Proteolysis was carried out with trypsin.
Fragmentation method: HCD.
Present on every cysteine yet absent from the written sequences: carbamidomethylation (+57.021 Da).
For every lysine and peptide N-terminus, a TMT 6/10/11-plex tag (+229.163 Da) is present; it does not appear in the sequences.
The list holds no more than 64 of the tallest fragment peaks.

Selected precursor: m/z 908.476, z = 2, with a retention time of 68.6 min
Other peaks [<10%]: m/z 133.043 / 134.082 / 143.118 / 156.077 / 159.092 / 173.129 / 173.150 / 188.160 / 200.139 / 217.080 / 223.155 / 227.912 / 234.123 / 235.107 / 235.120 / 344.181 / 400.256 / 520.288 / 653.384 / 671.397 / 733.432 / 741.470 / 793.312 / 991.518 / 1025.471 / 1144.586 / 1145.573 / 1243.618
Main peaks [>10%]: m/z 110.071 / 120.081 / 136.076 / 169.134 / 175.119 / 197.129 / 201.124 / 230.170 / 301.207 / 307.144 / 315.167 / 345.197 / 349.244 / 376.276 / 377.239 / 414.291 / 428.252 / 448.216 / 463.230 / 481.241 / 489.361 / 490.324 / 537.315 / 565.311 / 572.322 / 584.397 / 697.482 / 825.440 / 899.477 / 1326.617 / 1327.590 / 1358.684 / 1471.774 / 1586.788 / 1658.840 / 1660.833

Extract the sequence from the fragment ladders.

Precursor m/z 908.476, charge 2+, neutral mass 1814.937 Da.

y ladder, starting at 19.018 for water plus a proton, read from the C-terminus:
y1 376.276: +357.258 = K(+229.16)
y2 489.361: +113.085 = L/I
y4 733.432: +244.071 = a gap that could be D + E, or M(+15.99) + P
y6 991.518: +258.086 = perhaps E + E
MH+ - last y ion: 824.43 = a stretch of undetermined residues

From a start of one proton (1.007), the b ions read from the N-terminal end:
b1 377.239: +376.232 = F with the terminal +229.16
b2 490.324: +113.085 = L/I
b3 653.384: +163.060 = Y
b5 825.440: +172.056 = a gap that could be D + G
b 1327.590: +502.150 = a stretch of undetermined residues
Last b ion to MH+ minus water: 470.34 = a gap that could be K(+229.16) + L/I

Result: FLY{172.056}{258.086}{244.071}LK, incomplete where a mass is shown. L is written for L/I.

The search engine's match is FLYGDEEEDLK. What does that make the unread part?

GD accounts for the 172.056 gap (calc. 172.048).
EE accounts for the 258.086 gap (calc. 258.085).
ED accounts for the 244.071 gap (calc. 244.070).
The whole peptide comes to 1814.934 Da, against 1814.937 measured.

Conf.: very high
Assignments:
| m/z | ion |
|---|---|
| 230.17 | cleaved tag |
| 377.24 | b1 |
| 489.36 | y2 |
| 120.08 | F immonium |
| 825.44 | b5 |
| 490.32 | b2 |
| 376.28 | y1 |
| 136.08 | Y immonium |
| 1327.59 | b9 |
| 899.48 | parent-H2O(2+) |
| 349.24 | a1 |
| 991.52 | y6 |
| 733.43 | y4 |
| 653.38 | b3 |